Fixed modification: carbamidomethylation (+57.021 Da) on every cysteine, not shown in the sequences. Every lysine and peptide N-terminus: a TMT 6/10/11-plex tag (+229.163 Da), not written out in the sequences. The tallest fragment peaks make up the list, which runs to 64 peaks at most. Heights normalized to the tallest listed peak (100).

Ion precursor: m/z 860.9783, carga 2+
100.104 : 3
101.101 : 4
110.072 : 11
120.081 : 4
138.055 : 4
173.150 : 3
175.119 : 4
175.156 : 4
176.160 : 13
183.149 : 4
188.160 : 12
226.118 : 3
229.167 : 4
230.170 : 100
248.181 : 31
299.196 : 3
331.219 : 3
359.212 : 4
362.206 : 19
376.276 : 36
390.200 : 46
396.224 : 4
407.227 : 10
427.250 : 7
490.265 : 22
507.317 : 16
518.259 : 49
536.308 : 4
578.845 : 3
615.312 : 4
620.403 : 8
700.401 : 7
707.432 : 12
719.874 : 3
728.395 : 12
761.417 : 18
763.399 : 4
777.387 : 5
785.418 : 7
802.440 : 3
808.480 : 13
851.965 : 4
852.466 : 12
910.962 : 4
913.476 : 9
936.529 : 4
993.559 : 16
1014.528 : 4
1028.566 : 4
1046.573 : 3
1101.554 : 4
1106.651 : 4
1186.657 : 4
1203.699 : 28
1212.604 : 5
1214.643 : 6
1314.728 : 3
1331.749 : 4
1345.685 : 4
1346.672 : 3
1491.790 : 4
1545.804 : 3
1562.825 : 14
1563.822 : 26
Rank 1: CQPLGQTSLMK
Confidence in the match: 99%
Precursor mass error: +0.2 ppm
Matched intensity: 66%
Bonds covered: 10 of 10
Observed mass: 1719.942 Da
Order not fixed by the main ion series: none
Peak annotations:
mz,ion
226.118,internal-QP
230.170,cleaved tag
362.206,a1
376.276,y1
390.200,b1
396.224,internal-QPLG
490.265,a2
507.317,y2
518.259,b2
615.312,b3
620.403,y3
700.401,a4
707.432,y4
728.395,b4
785.418,b5
808.480,y5
851.965,precursor-H2O++
852.466,precursor-NH3++
913.476,b6
936.529,y6
993.559,y7
1014.528,b7
1101.554,b8
1106.651,y8
1203.699,y9
1214.643,b9
1314.728,y10-NH3
1331.749,y10
1345.685,b10

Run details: Source species: Bos taurus. Naturally occurring bovine mastitis was studied by quantifying milk and serum proteome changes in healthy cows, cows with subclinical mastitis and cows with clinical mastitis. Samples from individual cows were TMT sixplex labelled together with a pooled internal standard and analysed by shotgun LC-MS/MS; these runs are the serum sets. Recorded for this sample: material: serum. Proteins were digested with trypsin. The instrument in this experiment was Q Exactive.